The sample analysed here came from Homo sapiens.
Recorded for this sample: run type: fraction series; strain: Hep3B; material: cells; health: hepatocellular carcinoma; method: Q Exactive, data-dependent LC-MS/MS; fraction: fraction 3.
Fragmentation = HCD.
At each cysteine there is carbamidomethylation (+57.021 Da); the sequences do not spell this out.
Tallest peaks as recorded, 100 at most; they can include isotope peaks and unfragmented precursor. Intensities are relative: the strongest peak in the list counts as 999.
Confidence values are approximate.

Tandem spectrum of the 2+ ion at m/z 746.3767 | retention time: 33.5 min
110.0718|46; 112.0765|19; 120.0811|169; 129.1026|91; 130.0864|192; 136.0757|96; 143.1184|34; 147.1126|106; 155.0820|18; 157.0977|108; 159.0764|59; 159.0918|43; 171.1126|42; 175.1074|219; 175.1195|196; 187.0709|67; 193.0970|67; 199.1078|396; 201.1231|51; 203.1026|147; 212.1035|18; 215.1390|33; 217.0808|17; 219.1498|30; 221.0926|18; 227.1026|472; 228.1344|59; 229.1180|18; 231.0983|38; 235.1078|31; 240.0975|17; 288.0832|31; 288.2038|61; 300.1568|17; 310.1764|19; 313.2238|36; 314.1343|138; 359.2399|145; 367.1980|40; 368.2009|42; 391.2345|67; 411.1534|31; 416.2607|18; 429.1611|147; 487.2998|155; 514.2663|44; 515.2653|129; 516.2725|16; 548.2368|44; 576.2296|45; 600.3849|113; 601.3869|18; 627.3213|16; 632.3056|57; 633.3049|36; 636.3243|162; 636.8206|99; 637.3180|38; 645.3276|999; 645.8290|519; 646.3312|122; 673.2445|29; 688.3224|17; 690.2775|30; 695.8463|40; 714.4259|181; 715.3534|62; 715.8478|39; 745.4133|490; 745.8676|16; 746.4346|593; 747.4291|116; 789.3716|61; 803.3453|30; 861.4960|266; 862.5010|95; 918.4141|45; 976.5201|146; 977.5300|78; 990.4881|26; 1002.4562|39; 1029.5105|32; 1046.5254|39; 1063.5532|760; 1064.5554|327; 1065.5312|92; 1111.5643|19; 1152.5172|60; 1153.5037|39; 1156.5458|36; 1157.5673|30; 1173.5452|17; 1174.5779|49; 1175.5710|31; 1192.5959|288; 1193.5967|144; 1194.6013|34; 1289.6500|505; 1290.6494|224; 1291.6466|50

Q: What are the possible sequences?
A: TTPESDFNLQALR
ID confidence: near certain, 99%
Also possible: none found

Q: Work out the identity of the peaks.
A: 120.0811 immonium F | 171.1126 internal TP-CO | 175.1074 a2 | 175.1195 y1 | 199.1078 internal TP | 203.1026 b2 | 217.0808 internal ES | 227.1026 internal PE | 228.1344 internal NL | 288.2038 y2 | 300.1568 b3 | 314.1343 internal PES | 359.2399 y3 | 429.1611 internal PESD | 487.2998 y4 | 576.2296 internal PESDF | 600.3849 y5 | 601.3869 y5 isotope | 636.3243 y11-H2O²⁺ | 636.8206 y11-H2O²⁺ isotope | 637.3180 y11-H2O²⁺ 2nd isotope | 645.3276 y11²⁺ | 645.8290 y11²⁺ isotope | 646.3312 y11²⁺ 2nd isotope | 690.2775 internal PESDFN | 695.8463 y12²⁺ | 714.4259 y6 | 861.4960 y7 | 862.5010 y7 isotope | 976.5201 y8 | 977.5300 y8 isotope | 1046.5254 y9-NH3 | 1063.5532 y9 | 1064.5554 y9 isotope | 1174.5779 y10-H2O | 1175.5710 y10-H2O isotope | 1192.5959 y10 | 1193.5967 y10 isotope | 1194.6013 y10 2nd isotope | 1289.6500 y11 | 1290.6494 y11 isotope | 1291.6466 y11 2nd isotope

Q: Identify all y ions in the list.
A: y1, y2, y3, y4, y5, y6, y7, y8, y9, y10, y11 and y12.

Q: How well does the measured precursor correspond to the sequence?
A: Against the calculated m/z of 746.3755, the error is +1.6 ppm.

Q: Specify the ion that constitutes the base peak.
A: It is y11²⁺ at m/z 645.3276: the last 11 residues (PESDFNLQALR), charge 2+.

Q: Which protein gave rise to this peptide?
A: HAUS augmin-like complex subunit 6 (HAUS6, Q7Z4H7), residues 822 to 834.